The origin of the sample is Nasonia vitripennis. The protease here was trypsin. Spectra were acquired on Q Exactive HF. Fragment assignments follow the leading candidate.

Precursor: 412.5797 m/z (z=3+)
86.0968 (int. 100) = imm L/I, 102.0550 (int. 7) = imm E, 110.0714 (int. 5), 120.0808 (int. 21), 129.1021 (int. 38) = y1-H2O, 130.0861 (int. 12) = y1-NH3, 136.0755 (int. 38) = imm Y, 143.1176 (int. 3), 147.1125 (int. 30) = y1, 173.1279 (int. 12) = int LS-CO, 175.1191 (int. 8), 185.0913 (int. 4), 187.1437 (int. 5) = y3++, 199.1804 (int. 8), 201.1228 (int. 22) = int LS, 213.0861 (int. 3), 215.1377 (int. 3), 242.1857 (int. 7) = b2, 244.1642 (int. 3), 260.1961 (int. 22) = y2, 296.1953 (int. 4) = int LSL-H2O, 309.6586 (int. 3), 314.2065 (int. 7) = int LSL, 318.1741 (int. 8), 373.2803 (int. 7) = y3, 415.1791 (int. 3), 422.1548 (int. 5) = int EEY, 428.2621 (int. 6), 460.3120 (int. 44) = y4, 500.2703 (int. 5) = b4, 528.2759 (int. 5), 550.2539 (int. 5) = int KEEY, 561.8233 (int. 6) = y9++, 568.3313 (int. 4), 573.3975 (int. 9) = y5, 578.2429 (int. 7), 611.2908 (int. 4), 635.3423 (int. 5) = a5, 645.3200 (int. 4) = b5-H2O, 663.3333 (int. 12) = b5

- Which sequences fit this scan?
  LKEEYLSLIK
Reliability: 0.99

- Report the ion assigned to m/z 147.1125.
  Peak m/z 147.1125 -> y1: the last residue (K), charge 1+.

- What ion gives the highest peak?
  What appears at m/z 86.0968 is imm L/I, namely the immonium ion of leucine or isoleucine.

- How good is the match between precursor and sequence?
  A theoretical m/z of 412.5797 puts the error at 0.0 ppm.